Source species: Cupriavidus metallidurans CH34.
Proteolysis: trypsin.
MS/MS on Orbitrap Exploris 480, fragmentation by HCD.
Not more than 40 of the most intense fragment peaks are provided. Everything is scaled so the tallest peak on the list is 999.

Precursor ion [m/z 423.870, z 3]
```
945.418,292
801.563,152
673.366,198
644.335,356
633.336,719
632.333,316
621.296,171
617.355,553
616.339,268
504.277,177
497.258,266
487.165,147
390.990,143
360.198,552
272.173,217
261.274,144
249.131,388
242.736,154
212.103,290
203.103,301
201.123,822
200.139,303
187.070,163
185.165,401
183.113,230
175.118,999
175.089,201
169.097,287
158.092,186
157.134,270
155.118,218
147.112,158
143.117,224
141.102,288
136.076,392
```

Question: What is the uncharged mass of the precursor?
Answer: It comes to 1268.588 Da, via (m/z − 1.00728) × 3.

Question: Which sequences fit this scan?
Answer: PNLDADFHGQR (prob. 99%)

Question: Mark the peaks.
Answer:
| m/z | ion |
|---|---|
| 158.092 | y1-NH3 |
| 175.118 | y1 |
| 212.103 | b2 |
| 249.131 | y4²⁺ |
| 360.198 | y3 |
| 497.258 | y4 |
| 644.335 | y5 |
| 945.418 | y8 |

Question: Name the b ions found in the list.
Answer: b2.

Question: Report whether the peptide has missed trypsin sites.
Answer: No, none.

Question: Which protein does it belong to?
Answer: Phosphoribosylformylglycinamidine cyclo-ligase (purM, Q1LJ92), residues 211 to 221.

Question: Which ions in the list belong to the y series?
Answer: y1, y3, y4, y5 and y8.